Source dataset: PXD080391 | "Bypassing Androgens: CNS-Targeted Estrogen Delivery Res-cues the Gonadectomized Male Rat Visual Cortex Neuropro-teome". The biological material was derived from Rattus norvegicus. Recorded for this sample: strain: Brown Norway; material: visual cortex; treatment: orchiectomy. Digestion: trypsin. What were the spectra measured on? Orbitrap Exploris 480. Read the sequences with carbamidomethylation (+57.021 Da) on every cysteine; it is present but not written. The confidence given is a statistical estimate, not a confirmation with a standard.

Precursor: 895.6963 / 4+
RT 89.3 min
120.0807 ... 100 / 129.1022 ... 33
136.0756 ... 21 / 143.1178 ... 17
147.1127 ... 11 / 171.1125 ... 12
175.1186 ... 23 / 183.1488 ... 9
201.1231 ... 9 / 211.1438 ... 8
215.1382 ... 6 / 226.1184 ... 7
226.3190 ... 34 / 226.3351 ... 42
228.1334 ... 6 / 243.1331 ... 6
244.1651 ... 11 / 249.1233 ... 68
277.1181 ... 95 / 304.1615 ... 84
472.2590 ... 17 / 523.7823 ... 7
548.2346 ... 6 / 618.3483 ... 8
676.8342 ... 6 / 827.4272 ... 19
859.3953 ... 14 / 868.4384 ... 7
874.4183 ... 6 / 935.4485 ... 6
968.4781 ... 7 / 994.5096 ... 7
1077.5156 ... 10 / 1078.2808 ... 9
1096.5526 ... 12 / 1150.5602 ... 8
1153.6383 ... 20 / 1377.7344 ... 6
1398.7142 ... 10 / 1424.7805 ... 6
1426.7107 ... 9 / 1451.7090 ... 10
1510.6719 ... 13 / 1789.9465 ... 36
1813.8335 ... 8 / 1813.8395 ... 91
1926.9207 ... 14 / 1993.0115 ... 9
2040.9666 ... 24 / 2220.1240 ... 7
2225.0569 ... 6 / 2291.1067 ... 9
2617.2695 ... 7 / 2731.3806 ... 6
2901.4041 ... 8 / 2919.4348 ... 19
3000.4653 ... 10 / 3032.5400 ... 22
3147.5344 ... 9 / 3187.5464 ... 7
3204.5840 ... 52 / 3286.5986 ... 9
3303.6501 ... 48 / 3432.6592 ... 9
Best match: FEVGDIMLIRDHINLPGFCGQNPLRGPNDER
How sure: strong, 90%
Could also be: none found
Modifications: only the fixed ones
Formula: C155H243N47O47S2
Calculated monoisotopic mass: 3578.7511 Da
Error: +1.4 ppm
Intensity explained: 64%
Backbone bonds with an ion: 14 of 30
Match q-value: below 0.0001
Protein: Purine nucleoside phosphorylase (Pnp, P85973)
Position in protein: 124-154
Measured neutral mass: 3578.756 Da
Order taken from the database: M7-D11, P16-C19, G20-D29
Matched peaks: 120.0807 (Imm-F); 277.1181 (b2); 1813.8395 (y16); 304.1615 (y2); 249.1233 (a2); 3204.5840 (y28); 3303.6501 (y29); 2040.9666 (y18); 175.1186 (y1); 3032.5400 (y26); 2919.4348 (y25); 827.4272 (b14^2); 1926.9207 (y17); 1451.7090 (y25-NH3^2); 1398.7142 (a12); 1077.5156 (y19^2); 3147.5344 (y27); 1426.7107 (b12); 3286.5986 (y29-NH3); 3432.6592 (y30); 2291.1067 (y20); 183.1488 (int LP-CO); 1150.5602 (y10-NH3); 211.1438 (int LP); 2901.4041 (y25-H2O); 3187.5464 (y28-NH3); 676.8342 (y12^2); 228.1334 (int IN); 548.2346 (b5)